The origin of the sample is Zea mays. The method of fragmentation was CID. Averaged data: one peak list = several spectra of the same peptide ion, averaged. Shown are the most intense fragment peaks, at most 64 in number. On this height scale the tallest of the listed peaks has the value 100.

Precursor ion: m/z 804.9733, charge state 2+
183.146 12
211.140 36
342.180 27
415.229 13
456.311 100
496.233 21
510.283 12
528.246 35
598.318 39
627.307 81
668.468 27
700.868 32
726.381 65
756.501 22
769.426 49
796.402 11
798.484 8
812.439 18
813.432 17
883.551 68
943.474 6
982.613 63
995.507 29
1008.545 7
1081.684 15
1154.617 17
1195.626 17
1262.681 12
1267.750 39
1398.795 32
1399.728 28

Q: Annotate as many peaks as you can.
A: y4 at 456.311; y6 +LV at 668.468; y8 +QS at 883.551; y9 +V at 982.613; y10 +V at 1081.684; y12 +AD at 1267.750; y13 +M at 1398.795; b2 +PL at 211.140; b3 +M at 342.180; b5 +AD at 528.246; b6 +V at 627.307; b7 +V at 726.381; a2 at 183.146

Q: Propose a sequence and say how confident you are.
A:
  PLMADVVQSLVPLVK [0.99]

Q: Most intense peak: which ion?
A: The peak at m/z 456.311 is assigned to y4, which represents the last 4 residues (PLVK), charge 1+.

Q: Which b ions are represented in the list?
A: b2, b3, b5, b6 and b7.

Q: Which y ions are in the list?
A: y4, y6, y8, y9, y10, y12 and y13.

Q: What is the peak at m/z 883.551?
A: m/z 883.551, ion y8, the last 8 residues (QSLVPLVK), charge 1+.